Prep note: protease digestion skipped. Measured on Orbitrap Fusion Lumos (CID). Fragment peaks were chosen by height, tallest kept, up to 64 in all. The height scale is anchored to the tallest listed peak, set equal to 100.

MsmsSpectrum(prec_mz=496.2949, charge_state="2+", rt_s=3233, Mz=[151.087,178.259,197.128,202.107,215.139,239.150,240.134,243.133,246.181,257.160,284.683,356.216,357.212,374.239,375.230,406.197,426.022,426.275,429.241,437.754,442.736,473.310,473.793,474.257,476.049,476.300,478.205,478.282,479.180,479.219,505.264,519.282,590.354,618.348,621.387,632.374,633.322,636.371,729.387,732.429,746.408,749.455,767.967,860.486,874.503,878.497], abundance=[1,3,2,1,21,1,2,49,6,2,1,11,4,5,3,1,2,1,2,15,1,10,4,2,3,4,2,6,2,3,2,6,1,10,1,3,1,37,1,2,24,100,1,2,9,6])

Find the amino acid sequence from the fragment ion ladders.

Converting the precursor at m/z 496.2949 (2+) to neutral mass gives 990.575 Da.

y-ion ladder, read starting at the C-terminus, from H2O plus a proton (19.018):
y2 246.181: +227.163 = maybe K + V; order not shown
y3 374.239: +128.058 = Q
y4 473.310: +99.071 = V
y5 636.371: +163.061 = Y
y6 749.455: +113.084 = L/I
y7 878.497: +129.042 = E
From the last y ion up to MH+: 113.09 = L/I

The b ions, taken from the N-terminus, build up from a proton (1.007):
b2 243.133: +242.126 = maybe E + L/I, or K + N; order not shown
b3 356.216: +113.083 = L/I
b4 519.282: +163.066 = Y
b5 618.348: +99.066 = V
b6 746.408: +128.060 = Q
b7 874.503: +128.095 = K
Delta mass, final b ion to full peptide (MH+ minus water): 99.07 = V

The peptide that matches is IEIYVQKV, with a calculated mass of 990.575 Da. Note that the steps do not separate L from I.

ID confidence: confident
Peak assignments: 215.139 a2; 243.133 b2; 246.181 y2; 257.160 internal QK; 356.216 b3; 357.212 y3-NH3; 374.239 y3; 375.230 y6^2+; 406.197 internal EIY; 429.241 b7-NH3^2+; 437.754 b7^2+; 473.310 y4; 505.264 internal EIYV; 519.282 b4; 590.354 a5; 618.348 b5; 636.371 y5; 729.387 b6-NH3; 732.429 y6-NH3; 746.408 b6; 749.455 y6; 860.486 y7-H2O; 874.503 b7; 878.497 y7